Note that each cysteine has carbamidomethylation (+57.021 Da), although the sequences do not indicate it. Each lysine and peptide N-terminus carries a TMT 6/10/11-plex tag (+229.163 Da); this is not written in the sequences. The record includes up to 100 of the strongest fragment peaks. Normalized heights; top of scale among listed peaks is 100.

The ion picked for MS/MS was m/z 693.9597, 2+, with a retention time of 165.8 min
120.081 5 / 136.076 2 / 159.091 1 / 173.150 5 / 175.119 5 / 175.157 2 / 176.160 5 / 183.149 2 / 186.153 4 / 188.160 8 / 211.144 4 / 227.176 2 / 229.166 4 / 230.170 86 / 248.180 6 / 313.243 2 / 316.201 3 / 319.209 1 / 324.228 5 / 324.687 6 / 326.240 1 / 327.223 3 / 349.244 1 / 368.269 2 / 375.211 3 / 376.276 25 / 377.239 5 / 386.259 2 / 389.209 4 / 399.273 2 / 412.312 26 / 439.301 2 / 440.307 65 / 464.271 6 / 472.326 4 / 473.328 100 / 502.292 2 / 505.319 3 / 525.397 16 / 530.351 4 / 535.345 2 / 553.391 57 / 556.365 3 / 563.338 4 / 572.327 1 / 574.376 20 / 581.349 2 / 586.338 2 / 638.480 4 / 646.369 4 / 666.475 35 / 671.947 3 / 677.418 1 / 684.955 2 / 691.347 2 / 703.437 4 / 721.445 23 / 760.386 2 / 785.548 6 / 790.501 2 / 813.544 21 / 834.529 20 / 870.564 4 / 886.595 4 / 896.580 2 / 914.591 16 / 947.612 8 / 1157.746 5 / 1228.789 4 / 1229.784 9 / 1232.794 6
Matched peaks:
- y2, 473.328
- whole tag, 230.170
- b2, 440.307
- b3, 553.391
- b4, 666.475
- a2, 412.312
- y1, 376.276
- y4, 721.445
- b5, 813.544
- y3, 574.376
- y5, 834.529
- a3, 525.397
- b6, 914.591
- y6, 947.612
- a5, 785.548
- imm(F), 120.081
- a4, 638.480
- a6, 886.595
- y4-H2O, 703.437
- b1, 327.223
- y3-H2O, 556.365
- b6-H2O, 896.580
- precursor-H2O^2+, 684.955
- int LI, 227.176
Rank 1: PLIIFTPK (prob. 99%)
Molecular formula: C63[13C]8H117N11[15N]2O14
Explained intensity: 77%
Bonds covered: 7 of 7
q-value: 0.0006
Neutral mass: 1385.905 Da
Residues the ladder does not order: none

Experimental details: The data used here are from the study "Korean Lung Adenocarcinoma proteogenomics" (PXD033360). Origin (species): Homo sapiens. The sample: material: lung tissue; clinical group: never-smoker lung adenocarcinoma without EGFR or ALK alteration; extract: tryptic peptides, high-pH reversed-phase fraction, global proteome; fraction: 16. Enzymatic digestion was performed using trypsin. Fragmentation: HCD; instrument: Q Exactive.